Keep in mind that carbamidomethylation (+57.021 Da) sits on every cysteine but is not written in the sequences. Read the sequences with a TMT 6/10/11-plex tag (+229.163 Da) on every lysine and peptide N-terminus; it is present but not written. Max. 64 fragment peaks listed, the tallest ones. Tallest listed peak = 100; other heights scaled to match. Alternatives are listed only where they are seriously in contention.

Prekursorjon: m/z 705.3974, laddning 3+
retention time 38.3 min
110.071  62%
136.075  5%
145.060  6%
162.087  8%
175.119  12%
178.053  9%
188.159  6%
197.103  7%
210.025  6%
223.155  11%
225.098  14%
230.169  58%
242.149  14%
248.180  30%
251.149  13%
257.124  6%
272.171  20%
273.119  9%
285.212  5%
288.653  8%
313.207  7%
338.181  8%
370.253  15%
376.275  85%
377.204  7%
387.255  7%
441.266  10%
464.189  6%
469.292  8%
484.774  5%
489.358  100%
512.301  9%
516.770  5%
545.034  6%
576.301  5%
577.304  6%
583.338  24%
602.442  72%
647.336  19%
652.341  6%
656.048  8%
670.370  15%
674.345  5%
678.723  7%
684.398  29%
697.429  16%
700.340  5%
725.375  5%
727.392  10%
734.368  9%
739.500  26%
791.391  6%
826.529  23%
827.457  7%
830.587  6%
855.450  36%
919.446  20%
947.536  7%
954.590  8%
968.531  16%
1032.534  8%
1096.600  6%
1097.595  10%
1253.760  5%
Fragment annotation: 376.275 (y1), 489.358 (y2), 602.442 (y3), 739.500 (y4), 370.253 (y4^2+), 826.529 (y5), 954.590 (y6), 377.204 (b1), 576.301 (b3), 647.336 (b4), 734.368 (b5), 791.391 (b6), 919.446 (b7), 1032.534 (b8), 441.266 (b2-CH4SO), 512.301 (b3-CH4SO), 583.338 (b4-CH4SO), 670.370 (b5-CH4SO), 727.392 (b6-CH4SO), 855.450 (b7-CH4SO), 968.531 (b8-CH4SO), 145.060 (int(SG)), 197.103 (int(SH-CO)), 223.155 (int(HL-CO)), 225.098 (int(SH)), 242.149 (int(QL)), 251.149 (int(HL)), 257.124 (int(QQ)), 273.119 (int(SGQ)), 338.181 (int(SHL)), 110.071 (imm. H), 230.169 (intact tag)
Putative peptide: M(+15.99)QAASGQLQQSHLLK (prob. 99%)
Modifications: oxidation on M1
Calculated monoisotopic mass: 2113.1720 Da
Mass error: -0.7 ppm
Matched intensity: 72%
Bonds covered: 13 of 14
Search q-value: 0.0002
Precursor neutral mass: 2113.170 Da
Order not fixed by the main ion series: Q2-A3

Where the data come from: The proteins underwent trypsin digestion.